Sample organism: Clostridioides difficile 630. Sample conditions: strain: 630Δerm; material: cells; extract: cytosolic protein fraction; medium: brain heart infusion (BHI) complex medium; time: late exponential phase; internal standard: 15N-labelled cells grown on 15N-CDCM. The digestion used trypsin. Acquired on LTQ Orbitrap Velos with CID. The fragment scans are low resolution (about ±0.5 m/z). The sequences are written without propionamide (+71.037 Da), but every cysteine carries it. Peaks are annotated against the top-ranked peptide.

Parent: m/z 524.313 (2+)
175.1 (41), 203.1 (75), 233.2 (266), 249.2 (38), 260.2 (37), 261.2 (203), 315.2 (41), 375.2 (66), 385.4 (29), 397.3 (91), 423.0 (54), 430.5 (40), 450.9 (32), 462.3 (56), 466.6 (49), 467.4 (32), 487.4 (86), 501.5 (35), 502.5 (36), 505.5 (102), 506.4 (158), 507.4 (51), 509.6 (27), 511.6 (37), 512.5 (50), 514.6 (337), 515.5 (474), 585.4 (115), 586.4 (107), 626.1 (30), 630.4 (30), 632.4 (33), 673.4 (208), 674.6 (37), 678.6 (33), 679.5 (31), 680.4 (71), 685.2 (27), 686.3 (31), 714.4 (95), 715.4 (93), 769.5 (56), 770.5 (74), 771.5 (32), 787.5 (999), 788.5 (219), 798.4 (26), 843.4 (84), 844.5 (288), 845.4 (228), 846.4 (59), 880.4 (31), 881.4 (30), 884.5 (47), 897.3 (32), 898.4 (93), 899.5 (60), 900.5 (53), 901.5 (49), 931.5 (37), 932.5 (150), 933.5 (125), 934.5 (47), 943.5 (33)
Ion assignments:
787.5: y7
515.5: p-H2O^2
233.2: a2
673.4: y6
261.2: b2
586.4: y5
487.4: y4
375.2: b3
769.5: y7-H2O
462.3: b4
884.5: b8-NH3
260.2: y2
674.6: y6 M+1
Peptide: FLNSVNLIK
Assignment confidence: 0.99
Calculated mass: 1046.6124 Da | Share of listed intensity explained: 42% | Bonds covered: 5 of 8 | Taxon: Clostridioides difficile | Precursor neutral mass: 1046.611 Da